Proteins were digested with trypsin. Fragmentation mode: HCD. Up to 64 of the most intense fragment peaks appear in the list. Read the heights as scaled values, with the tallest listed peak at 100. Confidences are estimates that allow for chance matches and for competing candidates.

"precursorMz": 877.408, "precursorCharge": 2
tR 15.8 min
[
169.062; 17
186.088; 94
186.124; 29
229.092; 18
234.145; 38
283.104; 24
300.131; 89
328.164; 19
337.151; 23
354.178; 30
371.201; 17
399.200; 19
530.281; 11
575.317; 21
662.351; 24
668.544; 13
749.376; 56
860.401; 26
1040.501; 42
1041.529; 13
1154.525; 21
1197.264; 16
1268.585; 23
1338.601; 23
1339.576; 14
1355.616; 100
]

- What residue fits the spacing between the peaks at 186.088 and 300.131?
  The gap comes to 114.043. The residue that fits is asparagine (N), residue mass 114.043.

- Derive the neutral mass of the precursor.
  A neutral mass of 1752.801 Da follows from (m/z − 1.00728) × 2.

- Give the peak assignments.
  y2+ 234.145, y5+ 575.317, y6+ 662.351, y7+ 749.376, y9+ 1040.501, y11+ 1268.585, y12+ 1355.616, b2+ 186.088, b3+ 300.131, b4+ 399.200, y8-NH3+ 860.401, y12-NH3+ 1338.601, b2-NH3+ 169.062, b3-NH3+ 283.104, a4+ 371.201, int(NN) 229.092, int(NNV) 328.164

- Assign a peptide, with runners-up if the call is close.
  ANNVSNNYQSSNNISK
Confidence in the match: 99%

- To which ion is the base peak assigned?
  m/z: 1355.616 | Ion: y12+ | Description: the last 12 residues (SNNYQSSNNISK), charge 1+

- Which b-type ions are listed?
  b2, b3 and b4.

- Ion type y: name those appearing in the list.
  y2, y5, y6, y7, y9, y11 and y12.